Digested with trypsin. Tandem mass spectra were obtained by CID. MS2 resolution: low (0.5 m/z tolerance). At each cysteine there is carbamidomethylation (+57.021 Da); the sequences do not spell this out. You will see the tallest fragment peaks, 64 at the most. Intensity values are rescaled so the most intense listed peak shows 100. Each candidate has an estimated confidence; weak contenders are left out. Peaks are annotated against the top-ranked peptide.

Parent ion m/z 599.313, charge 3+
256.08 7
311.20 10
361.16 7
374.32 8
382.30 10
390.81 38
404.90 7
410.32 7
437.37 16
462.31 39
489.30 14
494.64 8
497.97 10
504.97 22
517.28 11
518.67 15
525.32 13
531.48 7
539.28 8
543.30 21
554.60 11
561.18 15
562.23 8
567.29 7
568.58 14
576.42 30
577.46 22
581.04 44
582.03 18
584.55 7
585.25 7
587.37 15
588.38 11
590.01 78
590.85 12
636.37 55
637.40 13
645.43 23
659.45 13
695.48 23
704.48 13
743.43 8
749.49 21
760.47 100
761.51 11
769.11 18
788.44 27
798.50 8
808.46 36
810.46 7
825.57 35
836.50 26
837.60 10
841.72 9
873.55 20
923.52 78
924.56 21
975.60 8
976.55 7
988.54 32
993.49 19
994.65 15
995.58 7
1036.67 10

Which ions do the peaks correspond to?
* 517.28 = y4
* 645.43 = y5 +Q
* 760.47 = y6 +D
* 873.55 = y7 +I
* 437.37 = y7^2
* 988.54 = y8 +D
* 808.46 = b6
* 404.90 = b6^2
* 923.52 = b7 +D
* 462.31 = b7^2
* 1036.67 = b8 +I
* 576.42 = b9^2 +D
* 704.48 = b11^2 +QQ
* 825.57 = b13^2 +IE
* 743.43 = y6-NH3
* 695.48 = b5 or b11-H2O^2
* 761.51 = y6 iso1
* 924.56 = b7 iso1

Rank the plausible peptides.
LYRDFIDIDQQIEK (prob. 99%)

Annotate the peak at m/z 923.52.
m/z 923.52 represents b7, namely the first 7 residues (LYRDFID), charge 1+.

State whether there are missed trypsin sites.
After R3; 1 in total.

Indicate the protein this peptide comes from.
Shikimate kinase (aroK, P37944), residues 35 to 48.